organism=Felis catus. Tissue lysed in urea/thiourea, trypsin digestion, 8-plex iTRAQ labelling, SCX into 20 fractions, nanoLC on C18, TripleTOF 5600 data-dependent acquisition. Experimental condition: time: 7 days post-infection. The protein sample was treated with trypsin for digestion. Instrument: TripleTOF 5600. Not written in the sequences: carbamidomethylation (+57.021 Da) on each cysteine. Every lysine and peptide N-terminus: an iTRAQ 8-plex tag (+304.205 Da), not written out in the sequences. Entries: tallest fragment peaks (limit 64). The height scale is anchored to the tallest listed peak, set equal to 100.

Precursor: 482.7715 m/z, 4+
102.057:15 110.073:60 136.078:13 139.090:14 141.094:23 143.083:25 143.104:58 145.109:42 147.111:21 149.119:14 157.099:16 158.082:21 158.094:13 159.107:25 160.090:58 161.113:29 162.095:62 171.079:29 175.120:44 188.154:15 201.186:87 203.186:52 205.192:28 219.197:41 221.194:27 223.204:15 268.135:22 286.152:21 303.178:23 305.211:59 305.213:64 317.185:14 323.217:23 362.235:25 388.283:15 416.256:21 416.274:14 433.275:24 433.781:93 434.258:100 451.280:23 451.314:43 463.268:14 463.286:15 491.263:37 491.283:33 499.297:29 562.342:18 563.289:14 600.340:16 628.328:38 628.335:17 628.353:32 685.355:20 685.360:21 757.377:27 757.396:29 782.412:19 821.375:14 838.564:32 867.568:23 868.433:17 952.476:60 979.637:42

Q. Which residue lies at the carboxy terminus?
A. The residue is arginine (R).

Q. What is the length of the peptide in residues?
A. It contains 10 residues.

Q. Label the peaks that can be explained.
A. 175.120 -> y1 +R, 303.178 -> y2 +Q, 416.256 -> y3 +L, 563.289 -> y4 +M[Oxidation], 821.375 -> y6 +EE, 434.258 -> b1 +E, 433.781 -> b2 2+ +K, 979.637 -> b3 +L, 158.094 -> y1-NH3, 286.152 -> y2-NH3, 499.297 -> y4-CH4SO, 838.564 -> a2, 305.213 -> whole tag

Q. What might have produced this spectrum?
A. EKLQEEM[Oxidation]LQR
ID confidence: 99%
Other candidates: n/a

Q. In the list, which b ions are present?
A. b1, b2 and b3.